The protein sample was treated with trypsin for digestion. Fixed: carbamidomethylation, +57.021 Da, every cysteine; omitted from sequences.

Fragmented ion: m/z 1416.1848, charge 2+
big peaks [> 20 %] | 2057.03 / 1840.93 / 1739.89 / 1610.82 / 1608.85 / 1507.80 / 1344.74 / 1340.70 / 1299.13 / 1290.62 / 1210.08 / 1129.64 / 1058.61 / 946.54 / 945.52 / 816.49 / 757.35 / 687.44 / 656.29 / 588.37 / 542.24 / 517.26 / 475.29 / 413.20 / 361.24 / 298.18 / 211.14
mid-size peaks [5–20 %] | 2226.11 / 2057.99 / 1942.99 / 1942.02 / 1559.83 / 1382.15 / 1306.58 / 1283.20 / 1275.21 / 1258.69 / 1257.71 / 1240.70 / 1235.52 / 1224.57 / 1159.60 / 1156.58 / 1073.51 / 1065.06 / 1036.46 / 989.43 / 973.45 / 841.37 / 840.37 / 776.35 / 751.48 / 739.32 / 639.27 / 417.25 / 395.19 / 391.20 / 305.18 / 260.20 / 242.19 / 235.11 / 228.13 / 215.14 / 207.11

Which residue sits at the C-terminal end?
Lysine, K.

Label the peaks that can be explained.
- y(2) +LK, 260.20
- y(3) +T, 361.24
- y(4) +N, 475.29
- y(5) +L, 588.37
- y(6) +V, 687.44
- y(7) +E, 816.49
- y(8) +E, 945.52
- y(9) +L, 1058.61
- y(10) +A, 1129.64
- y(11) +Q, 1257.71
- y(12) +S, 1344.74
- y(13) +Y, 1507.80
- y(14) +T, 1608.85
- y(15) +M, 1739.89
- y(16) +T, 1840.93
- y(23)^2+, 1299.13
- b(2) +YA, 235.11
- b(7), 776.35
- y(2)-H2O, 242.19
- y(23)-NH3^2+, 1290.62
- b(12)-H2O, 1306.58
- a(2), 207.11
- internal PL, 211.14
- internal TL, 215.14
- internal LN, 228.13
- internal PLS, 298.18
- internal PLSD, 413.20
- internal PLSDE, 542.24
- internal PLSDEN, 656.29

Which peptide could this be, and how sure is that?
YAPLSDENTTMTYSQALEEVLNTLK (near certain, 99%)

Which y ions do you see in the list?
y2, y3, y4, y5, y6, y7, y8, y9, y10, y11, y12, y13, y14, y15, y16 and y23.

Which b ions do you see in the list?
b2 and b7.